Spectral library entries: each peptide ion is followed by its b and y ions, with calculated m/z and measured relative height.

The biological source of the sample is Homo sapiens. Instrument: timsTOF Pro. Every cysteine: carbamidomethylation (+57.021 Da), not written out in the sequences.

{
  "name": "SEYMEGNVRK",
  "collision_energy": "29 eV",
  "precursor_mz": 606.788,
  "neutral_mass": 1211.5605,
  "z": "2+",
  "masses": [217.082, 380.145, 511.186, 516.325, 573.347, 702.389, 833.430, 910.361, 996.493, 1066.462, 1125.536],
  "heights": [95, 38, 68, 26, 15, 100, 11, 79, 40, 28, 72],
  "ion": ["b2", "b3", "b4", "y4", "y5", "y6", "y7", "b8", "y8", "b9", "y9"]
}

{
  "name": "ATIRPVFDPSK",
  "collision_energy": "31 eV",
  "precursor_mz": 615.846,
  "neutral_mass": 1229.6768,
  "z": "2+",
  "masses": [234.145, 331.198, 446.225, 593.293, 638.398, 785.467, 789.414, 900.494, 945.515, 997.547, 1084.579],
  "heights": [20, 72, 22, 43, 33, 31, 100, 75, 17, 7, 19],
  "ion": ["y2", "y3", "y4", "y5", "b6", "b7", "y7", "b8", "y8", "b9", "b10"]
}

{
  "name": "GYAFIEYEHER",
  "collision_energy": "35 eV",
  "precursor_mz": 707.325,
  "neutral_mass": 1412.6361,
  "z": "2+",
  "masses": [221.092, 292.129, 304.162, 439.198, 441.220, 552.282, 570.263, 681.324, 733.326, 844.388, 862.369, 973.430, 975.453, 1122.521, 1193.559],
  "heights": [69, 67, 44, 53, 46, 23, 46, 17, 67, 11, 60, 37, 100, 41, 39],
  "ion": ["b2", "b3", "y2", "b4", "y3", "b5", "y4", "b6", "y5", "b7", "y6", "b8", "y7", "y8", "y9"]
}

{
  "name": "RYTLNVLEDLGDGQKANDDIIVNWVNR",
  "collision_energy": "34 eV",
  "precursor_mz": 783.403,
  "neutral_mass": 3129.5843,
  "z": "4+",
  "masses": [388.230, 394.214, 430.753, 534.303, 552.788, 574.310, 637.841, 648.346, 688.353, 747.415, 778.913, 787.421, 860.499, 871.453, 887.460, 900.505, 928.966, 957.477, 989.541, 1001.995, 1013.589, 1014.019, 1059.509, 1104.568, 1116.051, 1136.054, 1172.593, 1192.596, 1217.652, 1222.127, 1243.643, 1274.674, 1279.148, 1389.701],
  "heights": [43, 4, 33, 14, 35, 41, 6, 42, 100, 25, 25, 29, 15, 32, 31, 34, 21, 23, 4, 41, 18, 30, 52, 21, 34, 31, 22, 12, 5, 23, 4, 17, 21, 21],
  "ion": ["y3", "y6++", "b7++", "b4", "b9++", "y4", "b11++", "b5", "y5", "b6", "y13++", "y6", "b7", "y15++", "b16++", "y7", "y16++", "y17++", "b8", "b18++", "y8", "y18++", "b19++", "b9", "b20++", "y20++", "b21++", "y21++", "b10", "b22++", "y10", "b11", "b23++", "b12"]
}

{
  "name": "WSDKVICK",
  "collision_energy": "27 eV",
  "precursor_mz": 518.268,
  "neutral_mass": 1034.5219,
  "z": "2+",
  "masses": [307.143, 420.228, 519.296, 616.309, 647.391, 729.393, 762.418, 849.450],
  "heights": [59, 49, 53, 14, 56, 100, 57, 12],
  "ion": ["y2", "y3", "y4", "b5", "y5", "b6", "y6", "y7"]
}

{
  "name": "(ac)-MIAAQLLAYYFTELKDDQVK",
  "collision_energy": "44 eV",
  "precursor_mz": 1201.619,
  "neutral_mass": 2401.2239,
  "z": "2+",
  "masses": [358.180, 374.240, 429.217, 489.267, 557.275, 604.294, 670.359, 732.389, 783.443, 845.473, 854.480, 1017.544, 1075.563, 1222.631, 1385.695, 1548.758, 1619.795],
  "heights": [81, 76, 53, 68, 86, 33, 100, 78, 97, 17, 79, 78, 61, 58, 29, 15, 12],
  "ion": ["b3", "y3", "b4", "y4", "b5", "y5", "b6", "y6", "b7", "y7", "b8", "b9", "y9", "y10", "y11", "y12", "y13"]
}

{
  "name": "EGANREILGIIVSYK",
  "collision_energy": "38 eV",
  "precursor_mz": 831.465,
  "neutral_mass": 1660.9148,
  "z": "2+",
  "masses": [310.176, 397.208, 496.277, 609.361, 1053.569, 1166.653, 1265.721, 1352.753],
  "heights": [59, 83, 33, 100, 33, 30, 13, 38],
  "ion": ["y2", "y3", "y4", "y5", "b10", "b11", "b12", "b13"]
}